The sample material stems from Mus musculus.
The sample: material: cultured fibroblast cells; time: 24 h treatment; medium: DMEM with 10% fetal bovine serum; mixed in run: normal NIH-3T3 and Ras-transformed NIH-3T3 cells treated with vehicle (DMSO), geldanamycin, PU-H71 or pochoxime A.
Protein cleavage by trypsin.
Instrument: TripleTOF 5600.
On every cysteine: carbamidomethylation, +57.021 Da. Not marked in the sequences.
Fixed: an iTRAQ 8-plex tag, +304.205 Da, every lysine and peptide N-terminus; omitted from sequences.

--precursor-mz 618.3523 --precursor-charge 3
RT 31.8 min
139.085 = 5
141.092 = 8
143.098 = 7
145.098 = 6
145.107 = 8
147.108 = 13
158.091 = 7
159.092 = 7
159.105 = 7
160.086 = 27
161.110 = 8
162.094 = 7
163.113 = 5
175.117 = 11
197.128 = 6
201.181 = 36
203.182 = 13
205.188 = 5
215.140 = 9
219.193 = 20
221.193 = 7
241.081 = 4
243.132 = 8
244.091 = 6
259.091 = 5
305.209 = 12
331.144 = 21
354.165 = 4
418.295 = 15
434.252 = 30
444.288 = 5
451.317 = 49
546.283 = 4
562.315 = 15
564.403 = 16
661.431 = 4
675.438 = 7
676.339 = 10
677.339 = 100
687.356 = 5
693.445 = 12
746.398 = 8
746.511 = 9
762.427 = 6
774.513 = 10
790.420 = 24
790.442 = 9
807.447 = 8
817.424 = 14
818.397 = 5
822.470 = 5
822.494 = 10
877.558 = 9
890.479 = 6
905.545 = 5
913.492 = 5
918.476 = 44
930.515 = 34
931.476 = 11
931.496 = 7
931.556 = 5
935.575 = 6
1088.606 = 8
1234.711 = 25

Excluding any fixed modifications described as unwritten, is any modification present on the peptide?
No, none.

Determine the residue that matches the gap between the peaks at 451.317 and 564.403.
Subtraction gives 113.086, which matches the residue mass of leucine or isoleucine (L/I) (113.084).

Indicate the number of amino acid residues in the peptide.
Its length is 10 residues.

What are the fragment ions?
[(451.317, "y(1) +K"), (564.403, "y(2) +L"), (693.445, "y(3) +E"), (822.494, "y(4) +E"), (935.575, "y(5) +L"), (434.252, "b(1) +E"), (562.315, "b(2) +Q"), (677.339, "b(3) +D"), (790.420, "b(4) +L"), (918.476, "b(5) +Q"), (675.438, "y(3)-H2O"), (762.427, "a(4)")]

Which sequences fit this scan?
1. EQDLQLEELK [confident, 99%]

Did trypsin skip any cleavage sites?
No.

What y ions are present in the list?
y1, y2, y3, y4 and y5.

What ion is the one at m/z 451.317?
m/z 451.317 corresponds to y(1), i.e. the last residue (K), charge 1+.